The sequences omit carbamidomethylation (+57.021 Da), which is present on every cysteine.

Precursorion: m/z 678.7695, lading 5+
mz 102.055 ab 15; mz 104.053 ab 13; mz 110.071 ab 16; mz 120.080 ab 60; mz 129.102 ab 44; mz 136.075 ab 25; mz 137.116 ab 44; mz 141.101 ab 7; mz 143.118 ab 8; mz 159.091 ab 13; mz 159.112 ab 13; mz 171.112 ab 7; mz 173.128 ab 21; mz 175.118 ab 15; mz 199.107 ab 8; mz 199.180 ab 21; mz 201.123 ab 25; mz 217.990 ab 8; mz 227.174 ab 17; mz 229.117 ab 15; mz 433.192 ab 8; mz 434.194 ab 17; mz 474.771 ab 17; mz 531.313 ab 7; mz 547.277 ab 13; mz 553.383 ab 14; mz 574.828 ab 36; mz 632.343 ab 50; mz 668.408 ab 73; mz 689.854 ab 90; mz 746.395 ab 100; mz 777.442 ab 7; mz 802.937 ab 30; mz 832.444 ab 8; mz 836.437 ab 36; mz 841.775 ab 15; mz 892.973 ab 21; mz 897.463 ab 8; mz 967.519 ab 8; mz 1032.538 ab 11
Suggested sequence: VRLLADPTGAFGKETDLLLDDSLVSIFGNRR selected as M+1
Probability: 90%
Theoretical neutral mass: 3387.8151 Da
Backbone bonds with an ion: 13 of 30
Measured neutral mass: 3388.811 Da (M+1 peak)
Peak identities:
mz,ion
102.055,E immonium
120.080,b2-NH3^2
171.112,internal-PT-CO
173.128,internal-SL-CO
175.118,y1
199.107,internal-PT
199.180,internal-LL-CO
201.123,internal-SL
227.174,internal-LL
229.117,internal-DL
474.771,y8^2
531.313,y9^2
553.383,b5
574.828,y10^2
632.343,y11^2
668.408,b6
689.854,y12^2
746.395,y13^2
802.937,y14^2
832.444,y7-NH3
836.437,b16^2
841.775,y23^3
892.973,b17^2
967.519,y17^2

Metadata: The sample under study is from Homo sapiens. The sample: material: cell lysate; method: SILAC, Q Exactive; silac pair: MCF-10A vs MCF-7. The peptides result from digestion with trypsin. Ions fragmented via HCD.